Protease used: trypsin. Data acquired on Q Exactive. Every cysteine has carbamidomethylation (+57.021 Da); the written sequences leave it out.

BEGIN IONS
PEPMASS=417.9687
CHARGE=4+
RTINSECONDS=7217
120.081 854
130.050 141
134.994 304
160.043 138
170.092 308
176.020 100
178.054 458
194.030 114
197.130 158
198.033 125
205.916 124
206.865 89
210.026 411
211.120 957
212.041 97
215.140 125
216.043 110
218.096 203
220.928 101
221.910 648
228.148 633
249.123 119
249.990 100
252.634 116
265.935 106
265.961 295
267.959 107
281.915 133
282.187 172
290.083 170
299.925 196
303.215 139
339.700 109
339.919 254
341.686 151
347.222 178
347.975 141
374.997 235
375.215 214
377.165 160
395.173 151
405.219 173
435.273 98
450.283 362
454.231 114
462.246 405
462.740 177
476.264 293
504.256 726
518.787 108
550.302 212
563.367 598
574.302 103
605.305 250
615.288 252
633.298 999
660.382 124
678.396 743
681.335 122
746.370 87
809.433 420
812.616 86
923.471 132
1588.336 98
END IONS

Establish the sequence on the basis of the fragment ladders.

Taking the precursor at m/z 417.9687 with its charge of 4+, we get a neutral mass of 1667.846 Da.

Here is the y series, read from the C-terminus and starting from water plus a proton (19.018):
y2 303.215: +284.197 = possibly K + R (order not shown)
y3 450.283: +147.068 = F
y4 563.367: +113.084 = L/I
y5 678.396: +115.029 = D
y6 809.433: +131.037 = M
y7 923.471: +114.038 = N
Delta (MH+ - last y): 745.38 = a gap of unknown composition

b series, read from the N-terminus, beginning at a proton (1.007):
b2 228.148: +227.141 = possibly A + R, or L/I + N, or Q + V (order not shown)
b3 375.215: +147.067 = F
b4 504.256: +129.041 = E
b5 633.298: +129.042 = E

Across the two ladders, b 633.298 to the complement of y 923.471: 113.09 = L/I

These steps get as far as [227.141]FEELNMDLF[284.197], leaving the gaps open. Read L as L or I.

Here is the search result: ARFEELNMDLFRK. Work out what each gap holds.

AR weighs 227.138, for the gap of 227.141.
RK weighs 284.196, for the gap of 284.197.
Total: 1667.845 Da calculated, 1667.846 Da from the precursor.

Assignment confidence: very strong, 99%
Fragment assignments: y2 (303.22); y3 (450.28); y4 (563.37); y4(2+) (282.19); y5 (678.40); y5(2+) (339.70); y6 (809.43); y6(2+) (405.22); y7 (923.47); y7(2+) (462.25); y8(2+) (518.79); b2 (228.15); b3 (375.22); b4 (504.26); b4(2+) (252.63); b5 (633.30); y5-H2O (660.38); y9-H2O(2+) (574.30); b2-NH3 (211.12); b5-H2O (615.29); a3 (347.22); a4 (476.26); a5 (605.31); imm(F) (120.08)